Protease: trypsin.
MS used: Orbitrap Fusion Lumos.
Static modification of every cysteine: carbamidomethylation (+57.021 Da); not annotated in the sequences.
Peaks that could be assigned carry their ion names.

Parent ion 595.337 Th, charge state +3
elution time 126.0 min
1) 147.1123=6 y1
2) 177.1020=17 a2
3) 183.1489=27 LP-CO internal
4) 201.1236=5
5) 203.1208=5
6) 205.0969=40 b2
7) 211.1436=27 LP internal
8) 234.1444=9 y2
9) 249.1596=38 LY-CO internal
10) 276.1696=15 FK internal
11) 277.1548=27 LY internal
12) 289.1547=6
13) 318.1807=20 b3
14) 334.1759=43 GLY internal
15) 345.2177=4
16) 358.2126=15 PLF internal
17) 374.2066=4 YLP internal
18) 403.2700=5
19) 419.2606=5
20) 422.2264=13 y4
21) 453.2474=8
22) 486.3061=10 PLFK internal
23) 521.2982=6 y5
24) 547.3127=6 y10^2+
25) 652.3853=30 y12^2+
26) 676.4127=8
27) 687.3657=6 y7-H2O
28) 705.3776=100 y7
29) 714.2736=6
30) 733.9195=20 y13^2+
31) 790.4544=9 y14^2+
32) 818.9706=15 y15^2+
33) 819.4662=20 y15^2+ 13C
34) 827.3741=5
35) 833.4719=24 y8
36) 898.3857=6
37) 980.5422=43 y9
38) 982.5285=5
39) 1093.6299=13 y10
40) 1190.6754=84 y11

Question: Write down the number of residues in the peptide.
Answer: It contains 16 residues.

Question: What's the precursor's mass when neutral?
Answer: 1782.989 Da, where the mass equals 3 times (m/z − 1.00728).

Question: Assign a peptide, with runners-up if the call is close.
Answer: FGLYLPLFKPSVSTSK
Chance of being right: 99%

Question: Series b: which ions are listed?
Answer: b2 and b3.

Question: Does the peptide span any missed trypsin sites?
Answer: No site was missed.

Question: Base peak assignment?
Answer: m/z 705.3776 represents y7, namely the last 7 residues (PSVSTSK), charge 1+.